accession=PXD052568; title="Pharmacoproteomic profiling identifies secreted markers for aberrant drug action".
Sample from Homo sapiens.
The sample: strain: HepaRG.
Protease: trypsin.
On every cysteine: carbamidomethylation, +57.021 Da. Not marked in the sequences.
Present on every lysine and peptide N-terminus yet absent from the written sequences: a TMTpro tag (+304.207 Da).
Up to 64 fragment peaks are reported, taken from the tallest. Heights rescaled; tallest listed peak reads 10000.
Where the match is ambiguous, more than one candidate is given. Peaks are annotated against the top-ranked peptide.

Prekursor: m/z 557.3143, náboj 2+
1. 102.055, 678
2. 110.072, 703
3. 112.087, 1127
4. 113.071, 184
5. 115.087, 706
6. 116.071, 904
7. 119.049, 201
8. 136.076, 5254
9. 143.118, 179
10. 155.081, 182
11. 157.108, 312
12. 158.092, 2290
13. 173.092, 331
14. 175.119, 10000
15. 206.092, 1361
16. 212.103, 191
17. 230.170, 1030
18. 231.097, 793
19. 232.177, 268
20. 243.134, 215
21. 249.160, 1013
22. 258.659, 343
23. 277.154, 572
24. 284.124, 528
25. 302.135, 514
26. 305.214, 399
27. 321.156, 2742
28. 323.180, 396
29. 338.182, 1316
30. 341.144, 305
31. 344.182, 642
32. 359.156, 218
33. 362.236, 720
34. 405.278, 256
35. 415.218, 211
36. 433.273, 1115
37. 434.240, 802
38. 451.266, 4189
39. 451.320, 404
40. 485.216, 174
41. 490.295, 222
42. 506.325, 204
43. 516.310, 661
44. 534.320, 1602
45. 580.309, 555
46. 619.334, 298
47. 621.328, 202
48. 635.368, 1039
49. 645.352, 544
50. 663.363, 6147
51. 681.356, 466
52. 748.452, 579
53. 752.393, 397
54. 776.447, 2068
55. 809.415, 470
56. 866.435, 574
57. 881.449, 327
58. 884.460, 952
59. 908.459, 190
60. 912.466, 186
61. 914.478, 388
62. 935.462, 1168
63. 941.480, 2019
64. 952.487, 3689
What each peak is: 102.06 imm E | 112.09 imm R-NH3 | 136.08 imm Y | 155.08 int. AT-H2O | 157.11 y_1-H2O | 158.09 y_1-NH3 | 173.09 int. AT | 175.12 y_1 | 231.10 int. TE | 243.13 int. EL | 249.16 int. LY-CO | 277.15 int. LY | 284.12 int. ATE-H2O | 302.14 int. ATE | 305.21 whole tag | 321.16 y_2-NH3 | 338.18 y_2 | 344.18 int. TEL | 362.24 b_1 | 405.28 a_2 | 415.22 int. ATEL | 433.27 b_2 | 434.24 y_3-NH3 | 451.27 y_3 | 506.33 a_3 | 516.31 b_3-H2O | 534.32 b_3 | 580.31 y_4 | 635.37 a_4 | 645.35 b_4-H2O | 663.36 b_4 | 681.36 y_5 | 748.45 a_5 | 752.39 y_6 | 776.45 b_5
First choice: GATELYR
Reliability: very high
Alternatives: none in contention
Formula: C43[13C]7H81N11[15N]2O15
Mass error: -0.9 ppm
Matched intensity: 73%
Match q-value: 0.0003
From protein: Heparan sulfate 2-O-sulfotransferase 1 (HS2ST1, Q7LGA3)
Position in protein: 274-280
Species: Homo sapiens
Observed mass: 1112.614 Da
Residues whose order the peaks leave open: none